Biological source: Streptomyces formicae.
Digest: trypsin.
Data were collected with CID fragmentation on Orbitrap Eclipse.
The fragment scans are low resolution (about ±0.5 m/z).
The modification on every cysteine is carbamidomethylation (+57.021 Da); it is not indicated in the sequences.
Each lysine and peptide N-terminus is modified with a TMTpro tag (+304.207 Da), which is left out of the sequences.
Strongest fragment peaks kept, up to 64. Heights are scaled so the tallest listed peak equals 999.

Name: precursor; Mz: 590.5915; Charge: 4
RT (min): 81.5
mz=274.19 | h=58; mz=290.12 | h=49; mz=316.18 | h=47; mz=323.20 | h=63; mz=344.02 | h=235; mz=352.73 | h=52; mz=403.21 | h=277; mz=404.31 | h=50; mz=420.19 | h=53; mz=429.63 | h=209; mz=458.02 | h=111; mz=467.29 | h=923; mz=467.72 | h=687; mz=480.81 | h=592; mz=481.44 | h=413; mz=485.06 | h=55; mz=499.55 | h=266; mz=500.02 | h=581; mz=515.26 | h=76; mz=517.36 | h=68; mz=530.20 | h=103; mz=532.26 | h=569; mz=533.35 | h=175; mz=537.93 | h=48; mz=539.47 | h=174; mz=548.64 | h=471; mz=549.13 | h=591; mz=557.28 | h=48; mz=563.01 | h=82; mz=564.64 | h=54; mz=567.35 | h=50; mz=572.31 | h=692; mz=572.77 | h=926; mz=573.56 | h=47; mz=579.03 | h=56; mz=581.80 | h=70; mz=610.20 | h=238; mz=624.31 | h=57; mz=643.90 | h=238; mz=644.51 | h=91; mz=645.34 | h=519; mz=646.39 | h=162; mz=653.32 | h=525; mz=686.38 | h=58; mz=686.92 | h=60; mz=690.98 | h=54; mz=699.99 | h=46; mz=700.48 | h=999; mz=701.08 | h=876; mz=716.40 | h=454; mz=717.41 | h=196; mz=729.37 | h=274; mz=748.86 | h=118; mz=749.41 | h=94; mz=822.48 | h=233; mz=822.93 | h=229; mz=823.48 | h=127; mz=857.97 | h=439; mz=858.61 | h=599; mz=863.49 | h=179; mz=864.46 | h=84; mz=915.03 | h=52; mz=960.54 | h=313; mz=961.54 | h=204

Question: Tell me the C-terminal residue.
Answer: Arginine, i.e. R.

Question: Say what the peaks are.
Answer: y2 +DR 290.12, y3 +L 403.21, y4 +E 532.26, y5 +L 645.34, y5++ 323.20, y6 +A 716.40, y7 +F 863.49, y8 +P 960.54, y8++ 480.81, b5++ 458.02, b9++ 643.90, b9+++ 429.63, b10++ +L 700.48, b10+++ 467.29, b11++ +P 748.86, b11+++ 500.02, b12++ +F 822.48, b12+++ 548.64, b13++ +A 857.97, b13+++ 572.31, b14+++ +L 610.20, b15+++ +E 653.32, b17+++ +LD 729.37, y3 isotope 404.31, y4 isotope 533.35, y5 isotope 646.39, y6 isotope 717.41, y7 isotope 864.46, y8 isotope 961.54

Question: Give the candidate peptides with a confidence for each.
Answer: RVTRPDGTVLPFALELDR
Confidence: 99%
Runners-up: -

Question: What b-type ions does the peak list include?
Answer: b5, b9, b10, b11, b12, b13, b14, b15 and b17.